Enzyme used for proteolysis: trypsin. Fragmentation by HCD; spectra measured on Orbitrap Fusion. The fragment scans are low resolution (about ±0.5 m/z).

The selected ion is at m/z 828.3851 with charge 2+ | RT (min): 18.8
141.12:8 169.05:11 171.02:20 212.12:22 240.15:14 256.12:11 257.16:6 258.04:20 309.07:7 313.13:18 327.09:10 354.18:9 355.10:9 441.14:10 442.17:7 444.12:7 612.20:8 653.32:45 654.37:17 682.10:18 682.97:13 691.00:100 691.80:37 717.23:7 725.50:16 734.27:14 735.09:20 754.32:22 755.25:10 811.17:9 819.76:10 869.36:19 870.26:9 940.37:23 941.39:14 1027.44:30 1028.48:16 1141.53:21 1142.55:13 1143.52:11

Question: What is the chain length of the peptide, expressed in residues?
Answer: It contains 17 residues.

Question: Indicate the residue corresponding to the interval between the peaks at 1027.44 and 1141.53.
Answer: The gap comes to 114.09. The residue that fits is asparagine (N), residue mass 114.04.

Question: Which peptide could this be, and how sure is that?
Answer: STSPAANSADTPNETGK(+8.01)
P(correct): 0.99
Next best: none close

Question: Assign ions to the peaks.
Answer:
212.12  y2 +GK(+8.01)
313.13  y3 +T
442.17  y4 +E
653.32  y6 +PN
754.32  y7 +T
869.36  y8 +D
940.37  y9 +A
1027.44  y10 +S
1141.53  y11 +N
691.00  y14 2+ +PAA
734.27  y15 2+ +S
444.12  b5
725.50  y15-H2O 2+
171.02  b2-H2O
258.04  b3-H2O
612.20  b7-NH3
654.37  y6 13C
755.25  y7 13C
870.26  y8 13C
941.39  y9 13C
1028.48  y10 13C
1142.55  y11 13C